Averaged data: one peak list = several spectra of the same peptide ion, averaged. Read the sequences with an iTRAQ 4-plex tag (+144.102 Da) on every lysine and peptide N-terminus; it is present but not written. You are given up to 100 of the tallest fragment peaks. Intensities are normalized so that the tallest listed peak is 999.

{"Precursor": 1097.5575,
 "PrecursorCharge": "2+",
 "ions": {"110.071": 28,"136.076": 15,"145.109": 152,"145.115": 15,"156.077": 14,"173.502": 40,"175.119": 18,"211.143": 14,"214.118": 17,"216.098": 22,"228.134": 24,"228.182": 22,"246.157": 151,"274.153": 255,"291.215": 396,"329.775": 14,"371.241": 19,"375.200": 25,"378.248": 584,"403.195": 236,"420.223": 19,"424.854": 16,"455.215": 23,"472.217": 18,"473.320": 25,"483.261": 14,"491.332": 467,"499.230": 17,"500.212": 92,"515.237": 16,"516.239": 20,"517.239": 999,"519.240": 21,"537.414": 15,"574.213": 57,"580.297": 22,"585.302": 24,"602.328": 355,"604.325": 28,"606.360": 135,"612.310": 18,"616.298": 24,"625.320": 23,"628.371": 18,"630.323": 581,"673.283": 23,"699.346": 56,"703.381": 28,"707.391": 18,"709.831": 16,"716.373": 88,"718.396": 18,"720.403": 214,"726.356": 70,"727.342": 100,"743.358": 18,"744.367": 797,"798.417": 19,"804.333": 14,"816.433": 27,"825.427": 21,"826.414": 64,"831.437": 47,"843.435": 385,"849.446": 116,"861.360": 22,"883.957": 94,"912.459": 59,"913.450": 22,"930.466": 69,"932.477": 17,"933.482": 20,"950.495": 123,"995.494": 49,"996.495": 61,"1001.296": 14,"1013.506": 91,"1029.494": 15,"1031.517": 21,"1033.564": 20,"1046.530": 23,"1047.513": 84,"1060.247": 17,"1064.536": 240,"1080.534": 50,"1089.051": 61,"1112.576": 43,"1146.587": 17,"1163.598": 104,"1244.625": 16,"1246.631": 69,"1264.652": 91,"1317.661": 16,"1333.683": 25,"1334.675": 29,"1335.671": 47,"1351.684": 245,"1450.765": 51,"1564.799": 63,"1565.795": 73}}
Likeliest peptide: EENINVSTVNTENDISK
Match probability: 99%
Runners-up: none found
Bond coverage: 16 of 16; From protein: DNA-(apurinic or apyrimidinic site) endonuclease (APE1, O97240); Residues: 156-172; Stretches of unproven order: none
Fragment matches:
517.239: b_3
744.367: b_5
378.248: y_2
630.323: b_4
491.332: y_3
291.215: y_1
843.435: b_6
602.328: a_4
274.153: b_1
1351.684: y_11
1064.536: y_8
403.195: b_2
720.403: y_5
145.109: whole tag
246.157: a_1
606.360: y_4
950.495: y_7
849.446: y_6
1163.598: y_9
727.342: b_5-NH3
500.212: b_3-NH3
1013.506: b_8-H2O
1264.652: y_10
716.373: a_5
1047.513: y_8-NH3
1565.795: y_13 M+1
726.356: b_5-H2O
930.466: b_7
826.414: b_6-NH3
1564.799: y_13
1089.051: precursor-NH3++
912.459: b_7-H2O
1450.765: y_12
831.437: y_6-H2O
1112.576: b_9-H2O
1334.675: y_11-H2O M+1
703.381: y_5-NH3
375.200: a_2
1333.683: y_11-H2O
473.320: y_3-H2O
228.134: int(NI)
1046.530: y_8-H2O
216.098: int(NT)
913.450: b_7-H2O M+1
1031.517: b_8
825.427: b_6-H2O
933.482: y_7-H2O M+1
612.310: b_4-H2O
214.118: int(NV)
1146.587: y_9-NH3
932.477: y_7-H2O
499.230: b_3-H2O
1244.625: b_10

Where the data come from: The sample was prepared from Plasmodium falciparum. Precursor fragmentation: HCD.